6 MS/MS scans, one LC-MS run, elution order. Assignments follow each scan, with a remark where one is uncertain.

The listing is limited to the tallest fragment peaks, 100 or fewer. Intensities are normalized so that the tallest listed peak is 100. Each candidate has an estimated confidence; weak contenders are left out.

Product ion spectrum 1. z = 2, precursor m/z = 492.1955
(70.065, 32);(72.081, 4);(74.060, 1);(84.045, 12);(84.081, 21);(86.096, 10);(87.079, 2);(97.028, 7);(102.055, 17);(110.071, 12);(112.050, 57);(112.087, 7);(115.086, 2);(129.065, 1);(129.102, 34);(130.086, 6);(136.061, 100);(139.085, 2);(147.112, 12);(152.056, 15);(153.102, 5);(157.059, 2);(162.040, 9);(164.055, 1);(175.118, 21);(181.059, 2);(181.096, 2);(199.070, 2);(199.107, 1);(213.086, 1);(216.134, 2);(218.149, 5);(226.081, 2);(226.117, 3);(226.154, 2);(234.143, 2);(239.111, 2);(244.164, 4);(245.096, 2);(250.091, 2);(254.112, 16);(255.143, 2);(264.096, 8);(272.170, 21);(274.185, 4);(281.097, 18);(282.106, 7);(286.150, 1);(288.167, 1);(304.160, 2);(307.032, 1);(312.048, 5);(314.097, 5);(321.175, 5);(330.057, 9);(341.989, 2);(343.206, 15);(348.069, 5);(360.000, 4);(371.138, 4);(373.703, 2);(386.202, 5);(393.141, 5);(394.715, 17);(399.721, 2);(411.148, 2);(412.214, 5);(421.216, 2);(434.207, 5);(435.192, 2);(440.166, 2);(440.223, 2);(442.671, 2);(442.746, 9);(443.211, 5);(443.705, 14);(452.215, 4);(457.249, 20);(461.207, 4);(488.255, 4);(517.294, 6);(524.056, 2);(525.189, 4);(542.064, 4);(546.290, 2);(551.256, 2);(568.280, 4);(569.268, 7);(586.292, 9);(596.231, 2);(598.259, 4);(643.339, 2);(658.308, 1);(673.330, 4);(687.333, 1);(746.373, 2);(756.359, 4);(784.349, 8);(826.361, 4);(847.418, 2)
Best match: ES[Phospho]TENAPR
Estimated confidence: near certain, 98%
Other contenders: none
Peaks accounted for:
ion	m/z
y1	175.118
y2	272.170
y3	343.206
y4	457.249
y5	586.292
y6	687.333
y2-17	255.143
y4-17	440.223
y5-18	568.280
y5-17	569.268
y7-98	756.359
b2-98	199.070
a1	102.055
imm(P)	70.065
imm(T)	74.060
imm(E-18)	84.045
imm(R-17)	112.087

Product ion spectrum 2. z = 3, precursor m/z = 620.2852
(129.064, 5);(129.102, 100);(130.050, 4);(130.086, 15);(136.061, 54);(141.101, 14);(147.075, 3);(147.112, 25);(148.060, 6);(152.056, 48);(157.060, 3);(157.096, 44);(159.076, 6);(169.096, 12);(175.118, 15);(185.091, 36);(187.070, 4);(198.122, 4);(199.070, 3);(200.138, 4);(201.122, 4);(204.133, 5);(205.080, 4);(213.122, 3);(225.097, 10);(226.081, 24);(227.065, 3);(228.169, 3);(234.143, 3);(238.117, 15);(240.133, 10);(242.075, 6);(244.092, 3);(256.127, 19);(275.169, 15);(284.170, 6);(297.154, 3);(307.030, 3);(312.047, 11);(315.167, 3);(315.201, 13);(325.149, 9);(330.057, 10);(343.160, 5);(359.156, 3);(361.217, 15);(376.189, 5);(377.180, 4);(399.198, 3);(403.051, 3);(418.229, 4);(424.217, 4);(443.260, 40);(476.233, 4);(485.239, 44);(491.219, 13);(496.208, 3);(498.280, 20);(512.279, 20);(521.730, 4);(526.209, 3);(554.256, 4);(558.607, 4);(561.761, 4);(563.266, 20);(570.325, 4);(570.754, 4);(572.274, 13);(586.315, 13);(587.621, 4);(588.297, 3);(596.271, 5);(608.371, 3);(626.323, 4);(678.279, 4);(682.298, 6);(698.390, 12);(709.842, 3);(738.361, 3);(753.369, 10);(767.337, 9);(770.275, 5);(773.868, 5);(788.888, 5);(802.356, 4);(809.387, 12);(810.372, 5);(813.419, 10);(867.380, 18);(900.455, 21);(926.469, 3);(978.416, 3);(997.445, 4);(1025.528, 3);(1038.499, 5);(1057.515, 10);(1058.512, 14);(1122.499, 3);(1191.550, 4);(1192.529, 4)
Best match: SPASVKS[Phospho]PSEAKS[Phospho]PAGAK
Estimated confidence: near certain, 98%
Other contenders: none
Peaks accounted for:
ion	m/z
y1	147.112
y3	275.169
y5	443.260
y7	738.361
y8	809.387
y11^2	561.761
y15^2	802.356
b2	185.091
b3	256.127
b4	343.160
b6	570.325
y1-18	129.102
y1-17	130.086
y2-18	200.138
y2-17	201.122
y6-98	512.279
y12-98	1191.550
y12-98^2	596.271
y15-98^2	753.369
y16-98^2	788.888
b3-18	238.117
b4-18	325.149
b5-18	424.217
a2	157.096
a4	315.167
prec-98^3	587.621
int. PAGA	297.154
int. SVK	315.201

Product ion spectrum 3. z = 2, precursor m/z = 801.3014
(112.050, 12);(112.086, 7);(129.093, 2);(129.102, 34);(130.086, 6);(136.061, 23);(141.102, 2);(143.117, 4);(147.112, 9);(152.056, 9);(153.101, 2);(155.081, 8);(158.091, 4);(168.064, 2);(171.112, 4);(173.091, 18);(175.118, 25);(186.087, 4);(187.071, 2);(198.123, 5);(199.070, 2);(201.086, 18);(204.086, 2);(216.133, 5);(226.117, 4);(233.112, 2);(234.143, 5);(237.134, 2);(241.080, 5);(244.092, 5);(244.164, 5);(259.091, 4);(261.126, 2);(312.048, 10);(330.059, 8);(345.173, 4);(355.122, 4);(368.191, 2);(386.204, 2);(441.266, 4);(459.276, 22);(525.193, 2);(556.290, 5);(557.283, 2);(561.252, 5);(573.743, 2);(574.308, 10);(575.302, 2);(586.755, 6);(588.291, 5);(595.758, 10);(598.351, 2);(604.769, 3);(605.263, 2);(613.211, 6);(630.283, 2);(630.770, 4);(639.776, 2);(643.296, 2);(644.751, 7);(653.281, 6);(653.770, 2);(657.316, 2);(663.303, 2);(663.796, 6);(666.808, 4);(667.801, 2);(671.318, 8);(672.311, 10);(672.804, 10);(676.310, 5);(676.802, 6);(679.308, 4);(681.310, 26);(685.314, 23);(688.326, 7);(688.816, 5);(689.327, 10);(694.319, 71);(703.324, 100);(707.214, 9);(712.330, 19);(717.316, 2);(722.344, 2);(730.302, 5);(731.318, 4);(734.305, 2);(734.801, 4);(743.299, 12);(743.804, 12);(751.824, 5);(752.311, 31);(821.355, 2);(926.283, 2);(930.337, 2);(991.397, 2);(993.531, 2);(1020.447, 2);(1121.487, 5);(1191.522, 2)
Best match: KSS[Phospho]TS[Phospho]FDDDAGRR
Estimated confidence: very likely, 90%
Other contenders: KS[Phospho]STS[Phospho]FDDDAGRR - long shot, 5%
Peaks accounted for (best match):
ion	m/z
y1	175.118
y4	459.276
y5	574.308
y6	689.327
y6^2	345.173
b2	216.133
y1-17	158.091
y4-18	441.266
y5-18	556.290
y5-17	557.283
y6-18	671.318
y6-17	672.311
y9-98	1020.447
y10-98	1121.487
y10-98^2	561.252
y11-98^2	644.751
b2-18	198.123
b4-98	386.204
b8-98	930.337
prec-98^2	752.311
imm(R-17)	112.086

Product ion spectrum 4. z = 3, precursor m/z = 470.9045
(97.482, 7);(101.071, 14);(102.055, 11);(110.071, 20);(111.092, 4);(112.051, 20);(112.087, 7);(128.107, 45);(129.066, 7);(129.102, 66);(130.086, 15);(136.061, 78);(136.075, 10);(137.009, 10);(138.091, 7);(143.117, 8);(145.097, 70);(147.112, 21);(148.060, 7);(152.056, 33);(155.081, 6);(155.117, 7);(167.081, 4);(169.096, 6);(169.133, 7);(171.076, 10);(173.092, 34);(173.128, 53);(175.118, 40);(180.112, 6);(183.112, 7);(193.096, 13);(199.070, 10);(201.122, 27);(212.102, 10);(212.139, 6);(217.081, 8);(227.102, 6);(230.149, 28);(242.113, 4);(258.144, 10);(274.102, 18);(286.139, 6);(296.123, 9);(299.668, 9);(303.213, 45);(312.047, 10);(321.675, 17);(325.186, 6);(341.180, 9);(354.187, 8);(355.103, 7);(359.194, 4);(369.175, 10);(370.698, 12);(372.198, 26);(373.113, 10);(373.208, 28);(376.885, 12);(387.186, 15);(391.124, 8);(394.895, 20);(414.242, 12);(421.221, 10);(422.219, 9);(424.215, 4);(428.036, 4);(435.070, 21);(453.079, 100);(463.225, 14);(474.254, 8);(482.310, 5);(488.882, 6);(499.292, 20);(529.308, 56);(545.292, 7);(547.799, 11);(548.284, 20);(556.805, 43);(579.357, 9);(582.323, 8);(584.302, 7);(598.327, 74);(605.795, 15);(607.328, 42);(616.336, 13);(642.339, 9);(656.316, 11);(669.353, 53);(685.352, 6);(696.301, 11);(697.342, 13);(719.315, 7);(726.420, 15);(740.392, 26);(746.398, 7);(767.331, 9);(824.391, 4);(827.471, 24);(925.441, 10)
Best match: VTDGITKS[Phospho]PEKR
Estimated confidence: near certain, 99%
Other contenders: none
Peaks accounted for:
ion	m/z
y1	175.118
y2	303.213
y4	529.308
y5	696.301
y6	824.391
y7	925.441
y7^2	463.225
y9^2	548.284
y10^2	605.795
y11^2	656.316
b2	201.122
y3-18	414.242
y5-98	598.327
y5-98^2	299.668
y6-98	726.420
y7-98	827.471
y9-98^2	499.292
y10-98^2	556.805
y11-98^2	607.328
b2-18	183.112
a2	173.128
int. TDG	274.102
int. DGI	286.139
int. TDGI	387.186
imm(E)	102.055
imm(R-17)	112.087

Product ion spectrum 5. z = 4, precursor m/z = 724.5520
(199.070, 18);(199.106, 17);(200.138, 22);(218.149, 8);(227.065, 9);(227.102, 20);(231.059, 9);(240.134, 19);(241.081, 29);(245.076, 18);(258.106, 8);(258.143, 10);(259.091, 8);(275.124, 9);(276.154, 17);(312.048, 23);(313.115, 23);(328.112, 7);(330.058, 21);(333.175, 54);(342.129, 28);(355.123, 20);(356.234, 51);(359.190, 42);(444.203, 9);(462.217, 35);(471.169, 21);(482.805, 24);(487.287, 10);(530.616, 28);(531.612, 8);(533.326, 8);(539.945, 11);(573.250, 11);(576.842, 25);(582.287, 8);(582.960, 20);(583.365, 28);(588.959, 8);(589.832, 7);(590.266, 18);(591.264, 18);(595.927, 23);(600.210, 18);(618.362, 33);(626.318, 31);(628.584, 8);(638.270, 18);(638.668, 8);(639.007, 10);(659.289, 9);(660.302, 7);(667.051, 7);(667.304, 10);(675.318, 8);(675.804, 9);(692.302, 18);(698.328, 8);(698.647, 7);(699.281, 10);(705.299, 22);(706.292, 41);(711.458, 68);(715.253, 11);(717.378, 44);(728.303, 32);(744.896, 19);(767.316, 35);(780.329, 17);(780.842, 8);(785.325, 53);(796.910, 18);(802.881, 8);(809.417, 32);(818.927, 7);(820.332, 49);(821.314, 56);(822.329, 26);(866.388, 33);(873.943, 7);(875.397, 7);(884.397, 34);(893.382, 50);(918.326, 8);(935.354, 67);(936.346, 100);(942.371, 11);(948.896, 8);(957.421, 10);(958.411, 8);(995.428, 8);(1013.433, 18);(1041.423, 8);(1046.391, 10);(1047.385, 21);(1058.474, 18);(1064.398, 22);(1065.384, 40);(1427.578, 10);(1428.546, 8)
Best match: RKNLAKPGVTST[Phospho]S[Phospho]DSEEDDDQEGEK
Estimated confidence: long shot, 35%
Other contenders: RKNLAKPGVTST[Phospho]SDS[Phospho]EEDDDQEGEK - long shot, 35%; RKNLAKPGVTS[Phospho]TS[Phospho]DSEEDDDQEGEK - long shot, 10%; RKNLAKPGVTSTS[Phospho]DS[Phospho]EEDDDQEGEK - long shot, 10%
Peaks accounted for (best match):
ion	m/z
y2	276.154
y3	333.175
y4	462.217
y6	705.299
y7	820.332
y8	935.354
y9	1064.398
b5	583.365
b6	711.458
b6^2	356.234
b9^2	482.805
b10^2	533.326
b11^2	576.842
y2-18	258.143
y4-18	444.203
y5-17	573.250
y8-17	918.326
y9-18	1046.391
b12-98^2	618.362
b15-98^2	802.881

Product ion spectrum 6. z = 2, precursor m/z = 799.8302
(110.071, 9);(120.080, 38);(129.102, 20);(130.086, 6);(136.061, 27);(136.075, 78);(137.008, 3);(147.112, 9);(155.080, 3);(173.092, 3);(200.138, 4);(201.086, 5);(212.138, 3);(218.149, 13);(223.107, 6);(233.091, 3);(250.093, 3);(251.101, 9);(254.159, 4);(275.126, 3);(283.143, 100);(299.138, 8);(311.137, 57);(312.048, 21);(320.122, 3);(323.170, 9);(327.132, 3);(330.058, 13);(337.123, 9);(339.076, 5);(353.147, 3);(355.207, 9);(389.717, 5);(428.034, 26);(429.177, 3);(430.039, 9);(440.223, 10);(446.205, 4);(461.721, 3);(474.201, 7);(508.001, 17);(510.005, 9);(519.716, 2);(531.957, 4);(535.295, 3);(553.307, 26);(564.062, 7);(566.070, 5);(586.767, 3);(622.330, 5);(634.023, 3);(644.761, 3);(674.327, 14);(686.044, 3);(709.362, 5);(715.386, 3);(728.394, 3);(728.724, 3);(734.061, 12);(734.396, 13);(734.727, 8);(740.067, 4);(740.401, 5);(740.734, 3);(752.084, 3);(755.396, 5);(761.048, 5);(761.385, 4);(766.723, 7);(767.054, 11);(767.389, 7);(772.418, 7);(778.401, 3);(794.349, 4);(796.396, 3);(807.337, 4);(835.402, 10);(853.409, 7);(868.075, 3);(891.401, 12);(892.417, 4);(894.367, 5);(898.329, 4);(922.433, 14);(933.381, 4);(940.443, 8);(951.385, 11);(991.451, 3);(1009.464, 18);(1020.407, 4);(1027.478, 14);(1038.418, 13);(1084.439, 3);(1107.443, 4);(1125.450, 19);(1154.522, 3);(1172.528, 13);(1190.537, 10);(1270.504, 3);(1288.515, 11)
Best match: FYYSSGSSS[Phospho]PTHAK
Estimated confidence: very likely, 95%
Other contenders: none
Peaks accounted for:
ion	m/z
y1	147.112
y2	218.149
y3	355.207
y5	553.307
y7	807.337
y8	894.367
y9	951.385
y10	1038.418
y10^2	519.716
y11	1125.450
y12	1288.515
y12^2	644.761
b2	311.137
b3	474.201
y1-18	129.102
y1-17	130.086
y2-18	200.138
y5-18	535.295
y6-98	622.330
y7-98	709.362
y8-98	796.396
y9-98	853.409
y9-18	933.381
y10-98	940.443
y10-18	1020.407
y11-98	1027.478
y11-18	1107.443
y12-98	1190.537
y12-18	1270.504
a2	283.143
a3	446.205
int. YS-28	223.107
int. YS-18	233.091
int. YS	251.101
int. YY-28	299.138
int. YY	327.132
imm(H)	110.071
imm(F)	120.080
imm(Y)	136.075

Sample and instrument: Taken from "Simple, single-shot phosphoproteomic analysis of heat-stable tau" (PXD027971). The study covers Macaca mulatta and Rattus norvegicus. Cleavage enzyme: trypsin. Source instrument: Q Exactive.